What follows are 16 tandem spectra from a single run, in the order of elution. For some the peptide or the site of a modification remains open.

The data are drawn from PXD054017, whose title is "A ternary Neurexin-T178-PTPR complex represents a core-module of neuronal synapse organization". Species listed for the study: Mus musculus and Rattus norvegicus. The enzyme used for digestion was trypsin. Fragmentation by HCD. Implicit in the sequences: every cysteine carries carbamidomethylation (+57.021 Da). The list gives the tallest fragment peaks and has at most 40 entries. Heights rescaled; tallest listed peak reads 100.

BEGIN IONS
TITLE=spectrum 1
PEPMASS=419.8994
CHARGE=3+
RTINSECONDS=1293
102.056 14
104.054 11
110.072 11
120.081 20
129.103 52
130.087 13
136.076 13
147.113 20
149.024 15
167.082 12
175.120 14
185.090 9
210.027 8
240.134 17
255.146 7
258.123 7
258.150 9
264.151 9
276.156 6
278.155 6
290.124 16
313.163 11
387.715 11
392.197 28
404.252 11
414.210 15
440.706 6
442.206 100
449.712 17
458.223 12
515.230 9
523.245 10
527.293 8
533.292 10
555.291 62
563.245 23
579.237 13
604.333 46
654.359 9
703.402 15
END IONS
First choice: [+27.9949]-RQEIVAEKEK, probability 85%
Explained peaks: 442.206 = b3 | 555.291 = b4 | 129.103 = y1-H2O | 604.333 = y5 | 147.113 = y1 | 414.210 = a3 | 703.402 = y6 | 102.056 = immonium E | 130.087 = y1-NH3 | 458.223 = int. AEKE | 404.252 = y3 | 313.163 = b2 | 533.292 = y4 | 654.359 = b5 | 527.293 = a4 | 276.156 = y2

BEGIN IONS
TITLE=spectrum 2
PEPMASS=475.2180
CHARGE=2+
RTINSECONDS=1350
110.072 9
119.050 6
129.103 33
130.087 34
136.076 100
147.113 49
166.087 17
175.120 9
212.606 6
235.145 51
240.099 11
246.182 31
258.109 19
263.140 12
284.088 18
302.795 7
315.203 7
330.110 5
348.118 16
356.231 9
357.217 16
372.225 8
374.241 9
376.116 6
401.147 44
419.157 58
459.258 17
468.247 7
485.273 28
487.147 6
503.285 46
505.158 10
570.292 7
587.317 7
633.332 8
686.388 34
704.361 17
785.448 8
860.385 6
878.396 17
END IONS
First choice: AD[-18.0106]DYEQVK, probability 45% or ADD[-18.0106]YEQVK, probability 40%
Same sequence; the site is what is uncertain.
Explained peaks under the best match: 136.076 = immonium Y | 147.113 = y1 | 503.285 = y4 | 130.087 = y1-NH3 | 129.103 = y1-H2O | 246.182 = y2 | 485.273 = y4-H2O | 258.109 = int. EQ | 284.088 = b3 | 878.396 = y7 | 357.217 = y3-NH3 | 240.099 = int. EQ-H2O | 505.158 = int. D[-18.0106]DYE | 374.241 = y3 | 356.231 = y3-H2O | 376.116 = int. D[-18.0106]DY | 860.385 = y7-H2O

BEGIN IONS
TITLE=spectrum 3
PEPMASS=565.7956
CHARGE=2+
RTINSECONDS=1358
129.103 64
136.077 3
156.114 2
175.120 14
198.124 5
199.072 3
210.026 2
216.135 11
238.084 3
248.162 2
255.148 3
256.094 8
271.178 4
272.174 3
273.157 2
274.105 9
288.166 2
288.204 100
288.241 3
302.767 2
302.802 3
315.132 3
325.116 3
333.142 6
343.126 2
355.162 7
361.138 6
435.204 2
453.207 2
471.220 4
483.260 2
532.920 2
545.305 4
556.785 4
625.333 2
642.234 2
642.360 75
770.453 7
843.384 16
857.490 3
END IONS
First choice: [+27.9949]-TSGSKPAADIR, probability 90%
Explained peaks: 288.204 = y2 | 642.360 = y6 | 843.384 = b9 | 175.120 = y1 | 216.135 = int. SK | 274.105 = b3 | 256.094 = b3-H2O | 355.162 = int. PAAD | 770.453 = y7 | 361.138 = b4 | 333.142 = a4 | 198.124 = int. SK-H2O | 471.220 = b5-H2O | 556.785 = p-H2O²⁺ | 271.178 = y2-NH3 | 545.305 = y5 | 199.072 = b2-H2O | 857.490 = y8 | 625.333 = y6-NH3 | 343.126 = b4-H2O | 273.157 = y5²⁺

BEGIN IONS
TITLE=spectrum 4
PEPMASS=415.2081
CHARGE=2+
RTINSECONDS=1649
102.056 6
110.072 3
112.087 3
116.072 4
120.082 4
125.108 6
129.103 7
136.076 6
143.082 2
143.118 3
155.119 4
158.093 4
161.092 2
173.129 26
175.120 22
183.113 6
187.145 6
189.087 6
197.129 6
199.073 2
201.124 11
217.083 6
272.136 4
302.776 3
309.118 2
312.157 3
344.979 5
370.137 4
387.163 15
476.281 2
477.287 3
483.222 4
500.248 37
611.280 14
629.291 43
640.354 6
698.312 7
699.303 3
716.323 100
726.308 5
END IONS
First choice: LSELDD[-18.0106]R, probability 80% or LSELD[-18.0106]DR, probability 5%
Same sequence; the site is what is uncertain.
Explained peaks under the best match: 716.323 = y6 | 629.291 = y5 | 500.248 = y4 | 173.129 = a2 | 175.120 = y1 | 387.163 = y3 | 611.280 = y5-H2O | 201.124 = b2 | 698.312 = y6-H2O | 183.113 = b2-H2O | 102.056 = immonium E | 189.087 = int. SE-CO | 217.083 = int. SE | 483.222 = y4-NH3 | 272.136 = y2 | 158.093 = y1-NH3 | 370.137 = y3-NH3 | 699.303 = y6-NH3 | 312.157 = b3-H2O | 112.087 = immonium R-NH3 | 199.073 = int. SE-H2O

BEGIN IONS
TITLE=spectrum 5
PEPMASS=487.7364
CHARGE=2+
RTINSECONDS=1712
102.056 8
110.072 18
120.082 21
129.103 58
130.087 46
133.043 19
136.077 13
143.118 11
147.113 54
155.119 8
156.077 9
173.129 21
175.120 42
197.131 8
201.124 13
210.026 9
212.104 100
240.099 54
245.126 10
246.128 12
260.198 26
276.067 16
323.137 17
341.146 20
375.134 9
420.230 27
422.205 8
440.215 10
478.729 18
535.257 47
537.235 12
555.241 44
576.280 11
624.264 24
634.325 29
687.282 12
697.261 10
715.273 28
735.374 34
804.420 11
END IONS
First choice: QE[-18.0106]TVDCLK, probability 85%
Explained peaks: 212.104 = a2 | 129.103 = y1-H2O | 240.099 = b2 | 147.113 = y1 | 535.257 = y4 | 130.087 = y1-NH3 | 555.241 = b5 | 735.374 = y6 | 634.325 = y5 | 715.273 = b6 | 420.230 = y3 | 260.198 = y2 | 173.129 = int. TV-CO | 341.146 = b3 | 133.043 = immonium C(cam) | 478.729 = p-H2O²⁺ | 323.137 = b3-H2O | 276.067 = int. DC | 201.124 = int. TV | 687.282 = a6 | 537.235 = b5-H2O | 440.215 = b4 | 697.261 = b6-H2O | 375.134 = int. VDC | 422.205 = b4-H2O

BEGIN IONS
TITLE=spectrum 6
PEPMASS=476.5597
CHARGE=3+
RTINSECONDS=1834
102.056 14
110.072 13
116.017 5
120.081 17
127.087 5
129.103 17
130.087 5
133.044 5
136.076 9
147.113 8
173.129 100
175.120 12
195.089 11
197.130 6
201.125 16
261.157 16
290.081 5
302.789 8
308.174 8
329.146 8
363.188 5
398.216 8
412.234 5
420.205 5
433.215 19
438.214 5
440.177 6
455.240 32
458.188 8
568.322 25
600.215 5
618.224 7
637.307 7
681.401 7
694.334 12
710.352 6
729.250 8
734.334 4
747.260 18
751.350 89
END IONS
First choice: [+27.9949]-KGDECELLGHNK, probability 75%
Explained peaks: 455.240 = y4 | 568.322 = y5 | 747.260 = b6 | 129.103 = a1 | 261.157 = y2 | 102.056 = immonium E | 110.072 = immonium H | 729.250 = b6-H2O | 308.174 = int. LGH | 458.188 = b4 | 329.146 = b3 | 398.216 = y3 | 147.113 = y1 | 681.401 = y6 | 618.224 = b5 | 440.177 = b4-H2O | 130.087 = y1-NH3 | 600.215 = b5-H2O | 438.214 = y4-NH3 | 133.044 = immonium C(cam)

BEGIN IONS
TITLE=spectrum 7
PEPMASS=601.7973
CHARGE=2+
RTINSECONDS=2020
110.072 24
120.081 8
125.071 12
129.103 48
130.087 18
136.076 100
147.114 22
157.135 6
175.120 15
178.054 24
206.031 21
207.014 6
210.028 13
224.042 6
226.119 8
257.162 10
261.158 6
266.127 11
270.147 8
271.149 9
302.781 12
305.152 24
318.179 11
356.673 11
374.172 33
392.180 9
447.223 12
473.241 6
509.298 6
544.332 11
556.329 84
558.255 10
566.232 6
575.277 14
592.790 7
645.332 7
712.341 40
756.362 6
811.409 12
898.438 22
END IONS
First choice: [+27.9949]-LYSVHQEGNK, probability 90%
Explained peaks: 136.076 = immonium Y | 129.103 = y1-H2O | 712.341 = y6 | 374.172 = b3-H2O | 305.152 = b2 | 110.072 = immonium H | 898.438 = y8 | 147.114 = y1 | 130.087 = y1-NH3 | 575.277 = y5 | 447.223 = y4 | 811.409 = y7 | 356.673 = y6²⁺ | 318.179 = y3 | 266.127 = int. HQ | 558.255 = y5-NH3 | 392.180 = b3 | 592.790 = p-H2O²⁺ | 756.362 = b6 | 261.158 = y2 | 473.241 = b4-H2O

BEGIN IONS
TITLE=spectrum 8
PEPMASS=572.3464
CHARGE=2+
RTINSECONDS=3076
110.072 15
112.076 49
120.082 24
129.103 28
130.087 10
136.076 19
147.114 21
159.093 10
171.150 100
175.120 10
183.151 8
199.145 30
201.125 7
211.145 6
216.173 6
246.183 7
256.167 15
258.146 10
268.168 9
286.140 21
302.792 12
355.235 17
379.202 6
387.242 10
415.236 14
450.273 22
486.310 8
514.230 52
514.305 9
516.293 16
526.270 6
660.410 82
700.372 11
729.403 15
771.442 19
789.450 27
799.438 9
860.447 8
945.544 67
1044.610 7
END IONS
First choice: VVK[+27.9949]EPLGFVK, probability 90%
Explained peaks: 171.150 = a2 | 660.410 = y6 | 945.544 = y8 | 199.145 = b2 | 129.103 = y1-H2O | 789.450 = y7 | 120.082 = immonium F | 450.273 = y4 | 147.114 = y1 | 286.140 = int. K[+27.9949]E | 771.442 = y7-H2O | 355.235 = b3 | 256.167 = int. VK[+27.9949] | 415.236 = int. PLGF | 130.087 = y1-NH3 | 258.146 = int. K[+27.9949]E-CO | 514.305 = int. PLGFV | 268.168 = int. PLG | 183.151 = int. PL-CO | 1044.610 = y9 | 246.183 = y2 | 211.145 = int. PL

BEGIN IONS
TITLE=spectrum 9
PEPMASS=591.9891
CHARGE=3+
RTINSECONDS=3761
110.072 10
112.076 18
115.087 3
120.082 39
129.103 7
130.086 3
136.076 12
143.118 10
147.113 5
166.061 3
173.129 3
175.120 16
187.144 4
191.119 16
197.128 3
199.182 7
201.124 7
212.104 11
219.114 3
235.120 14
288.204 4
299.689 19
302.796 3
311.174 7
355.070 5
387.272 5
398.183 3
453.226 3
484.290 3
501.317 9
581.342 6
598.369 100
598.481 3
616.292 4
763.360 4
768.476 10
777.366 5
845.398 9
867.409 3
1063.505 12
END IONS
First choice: not identified

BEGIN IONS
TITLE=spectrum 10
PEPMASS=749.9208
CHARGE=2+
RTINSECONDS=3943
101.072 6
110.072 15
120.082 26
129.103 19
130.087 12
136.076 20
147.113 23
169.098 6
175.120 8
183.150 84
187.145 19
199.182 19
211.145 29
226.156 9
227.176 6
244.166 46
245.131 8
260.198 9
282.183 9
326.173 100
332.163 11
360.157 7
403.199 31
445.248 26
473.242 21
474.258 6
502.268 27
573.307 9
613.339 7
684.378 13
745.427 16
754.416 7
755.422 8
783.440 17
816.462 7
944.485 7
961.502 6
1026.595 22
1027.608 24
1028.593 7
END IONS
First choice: PIDFPLAPAYAVPK, probability 99%
Explained peaks: 326.173 = b3 | 183.150 = a2 | 244.166 = y2 | 403.199 = int. APAY | 211.145 = b2 | 502.268 = int. PAYAV | 120.082 = immonium F | 445.248 = a4 | 147.113 = y1 | 1026.595 = y10 | 473.242 = b4 | 136.076 = immonium Y | 129.103 = y1-H2O | 745.427 = y7 | 130.087 = y1-NH3 | 332.163 = int. PAY | 282.183 = int. PLA | 226.156 = y2-H2O | 245.131 = int. FP | 360.157 = int. DFP | 816.462 = y8 | 754.416 = b7 | 613.339 = int. PLAPAY | 169.098 = int. AP

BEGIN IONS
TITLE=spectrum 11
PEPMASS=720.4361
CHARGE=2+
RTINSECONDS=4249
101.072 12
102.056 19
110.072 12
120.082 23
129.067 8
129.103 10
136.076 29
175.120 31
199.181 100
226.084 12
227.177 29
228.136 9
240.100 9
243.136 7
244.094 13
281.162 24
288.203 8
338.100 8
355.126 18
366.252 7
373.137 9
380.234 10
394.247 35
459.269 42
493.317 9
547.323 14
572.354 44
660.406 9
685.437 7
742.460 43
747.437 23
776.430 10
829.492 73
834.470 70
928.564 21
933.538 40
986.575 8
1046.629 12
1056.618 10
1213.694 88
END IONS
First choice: no confident match

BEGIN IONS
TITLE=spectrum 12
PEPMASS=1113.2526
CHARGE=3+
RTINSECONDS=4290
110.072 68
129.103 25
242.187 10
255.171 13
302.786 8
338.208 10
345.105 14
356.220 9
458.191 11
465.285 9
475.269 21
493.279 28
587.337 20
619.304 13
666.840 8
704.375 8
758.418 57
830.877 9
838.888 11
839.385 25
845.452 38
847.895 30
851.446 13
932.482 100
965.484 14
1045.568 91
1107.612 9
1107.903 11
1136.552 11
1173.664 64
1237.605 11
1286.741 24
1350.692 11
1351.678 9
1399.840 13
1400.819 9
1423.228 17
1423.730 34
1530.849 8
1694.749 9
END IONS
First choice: [+27.9949]-IITHPNFNGNTLDNDIMLIKLSSPATLNSR, probability 90%
Explained peaks: 932.482 = y9 | 1045.568 = y10 | 110.072 = immonium H | 1173.664 = y11 | 758.418 = y7 | 845.452 = y8 | 1423.730 = y26²⁺ isotope | 847.895 = b15²⁺ | 493.279 = b4 | 839.385 = b15-NH3²⁺ | 1286.741 = y12 | 475.269 = b4-H2O | 587.337 = y11²⁺ | 1423.228 = y26²⁺ | 965.484 = b8 | 345.105 = int. DND | 619.304 = b11²⁺ | 1399.840 = y13 | 851.446 = b7 | 255.171 = b2 | 1136.552 = b10 | 1350.692 = b12 | 1237.605 = b11 | 458.191 = int. LDND | 838.888 = b15-H2O²⁺ | 242.187 = int. IK | 338.208 = b3-H2O | 465.285 = a4 | 356.220 = b3 | 704.375 = b6 | 666.840 = b12-H2O²⁺

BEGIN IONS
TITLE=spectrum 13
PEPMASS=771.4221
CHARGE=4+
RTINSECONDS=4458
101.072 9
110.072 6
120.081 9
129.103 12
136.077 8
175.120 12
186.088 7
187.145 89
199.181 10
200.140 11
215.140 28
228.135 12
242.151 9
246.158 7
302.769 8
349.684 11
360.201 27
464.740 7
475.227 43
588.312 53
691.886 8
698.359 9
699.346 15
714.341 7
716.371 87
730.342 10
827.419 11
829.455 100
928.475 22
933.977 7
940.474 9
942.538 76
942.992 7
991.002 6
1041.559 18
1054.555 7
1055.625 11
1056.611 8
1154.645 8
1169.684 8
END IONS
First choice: IIEDLRAQIFAN[+0.9840]TVDNARIVLQIDNAR, probability 45% or IIEDLRAQIFANTVDN[+0.9840]ARIVLQIDNAR, probability 25% or IIEDLRAQ[+0.9840]IFANTVDNARIVLQIDNAR, probability 10% or IIEDLRAQIFANTVDNARIVLQIDNAR as its M+1 isotope, probability 5%
Either deamidation, or the instrument picked a heavier isotope.
Explained peaks under the best match: 829.455 = y7 | 716.371 = y6 | 588.312 = y5 | 475.227 = y4 | 360.201 = y3 | 699.346 = y6-NH3 | 175.120 = y1 | 349.684 = y6-H2O²⁺ | 199.181 = a2 | 120.081 = immonium F | 101.072 = immonium Q | 242.151 = int. QI | 698.359 = y6-H2O | 246.158 = y2 | 186.088 = int. NA

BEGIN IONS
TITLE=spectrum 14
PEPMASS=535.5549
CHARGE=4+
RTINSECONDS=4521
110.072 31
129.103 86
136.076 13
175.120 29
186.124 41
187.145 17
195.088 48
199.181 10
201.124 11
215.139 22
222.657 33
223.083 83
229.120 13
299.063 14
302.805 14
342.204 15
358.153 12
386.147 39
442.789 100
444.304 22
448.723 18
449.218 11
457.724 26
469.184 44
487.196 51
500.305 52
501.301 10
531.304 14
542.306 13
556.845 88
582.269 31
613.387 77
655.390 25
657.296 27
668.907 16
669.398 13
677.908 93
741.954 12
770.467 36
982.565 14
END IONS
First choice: [+27.9949]-GHYTIGKEIIDLVLDRIR, probability 85%
Explained peaks: 442.789 = y7²⁺ | 677.908 = y11²⁺ | 556.845 = y9²⁺ | 223.083 = b2 | 613.387 = y10²⁺ | 500.305 = y8²⁺ | 487.196 = b4 | 195.088 = a2 | 469.184 = b4-H2O | 186.124 = int. GK | 386.147 = b3 | 770.467 = y13²⁺ | 222.657 = y3²⁺ | 110.072 = immonium H | 582.269 = b5-H2O | 175.120 = y1 | 657.296 = b6 | 457.724 = b8²⁺ | 655.390 = y5-NH3 | 444.304 = y3 | 215.139 = int. TI | 448.723 = b8-H2O²⁺ | 187.145 = int. TI-CO | 668.907 = y11-H2O²⁺ | 342.204 = int. IID | 531.304 = p-NH3⁴⁺ | 982.565 = y8-NH3 | 669.398 = y11-NH3²⁺ | 229.120 = int. ID | 136.076 = immonium Y | 542.306 = y4-NH3 | 741.954 = y12²⁺ | 358.153 = a3 | 201.124 = int. ID-CO

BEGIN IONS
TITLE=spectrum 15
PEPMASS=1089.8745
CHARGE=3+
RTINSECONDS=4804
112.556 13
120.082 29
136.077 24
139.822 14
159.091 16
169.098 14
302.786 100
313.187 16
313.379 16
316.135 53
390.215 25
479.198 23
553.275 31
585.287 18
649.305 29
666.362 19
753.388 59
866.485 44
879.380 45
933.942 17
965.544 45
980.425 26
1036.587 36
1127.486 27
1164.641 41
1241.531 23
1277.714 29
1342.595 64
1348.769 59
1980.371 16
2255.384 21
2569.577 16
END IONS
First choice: MT[+27.9949]QIMFEAFNTPAM[+15.9949]YVAIQAVLSLYASGR, probability 20% or [+27.9949]-MTQIMFEAFNTPAM[+15.9949]YVAIQAVLSLYASGR, probability 5%
Same sequence; the site is what is uncertain.
Explained peaks under the best match: 1342.595 = b11 | 753.388 = y7 | 1348.769 = y13 | 316.135 = int. PAM[+15.9949] | 965.544 = y9 | 866.485 = y8 | 1164.641 = y11 | 1036.587 = y10 | 553.275 = y5 | 1277.714 = y12 | 120.082 = immonium F | 649.305 = int. PAM[+15.9949]YVA | 1127.486 = b9 | 980.425 = b8 | 390.215 = y4 | 136.077 = immonium Y | 1241.531 = b10 | 479.198 = int. MFEA | 666.362 = y6 | 313.187 = int. AIQ | 169.098 = int. PA

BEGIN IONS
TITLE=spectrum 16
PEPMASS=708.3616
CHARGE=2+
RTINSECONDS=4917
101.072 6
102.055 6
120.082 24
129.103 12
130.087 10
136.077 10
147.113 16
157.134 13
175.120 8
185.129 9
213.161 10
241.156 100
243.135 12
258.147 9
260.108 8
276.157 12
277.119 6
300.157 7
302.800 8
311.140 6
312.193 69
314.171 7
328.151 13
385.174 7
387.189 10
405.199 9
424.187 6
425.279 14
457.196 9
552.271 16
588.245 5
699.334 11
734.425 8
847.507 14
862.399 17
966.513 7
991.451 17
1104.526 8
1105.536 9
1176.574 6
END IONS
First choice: [+27.9949]-VLAIEYFFEEK, probability 90%
Explained peaks: 241.156 = b2 | 312.193 = b3 | 120.082 = immonium F | 991.451 = y7 | 862.399 = y6 | 147.113 = y1 | 552.271 = y4 | 425.279 = b4 | 157.134 = int. LA-CO | 276.157 = y2 | 129.103 = y1-H2O | 243.135 = int. IE | 699.334 = y5 | 136.077 = immonium Y | 387.189 = y3-H2O | 130.087 = y1-NH3 | 213.161 = a2 | 1105.536 = y8 isotope | 258.147 = y2-H2O | 405.199 = y3 | 185.129 = int. LA | 1104.526 = y8 | 314.171 = int. AIE | 277.119 = int. FE | 311.140 = int. YF | 424.187 = int. FFE | 102.055 = immonium E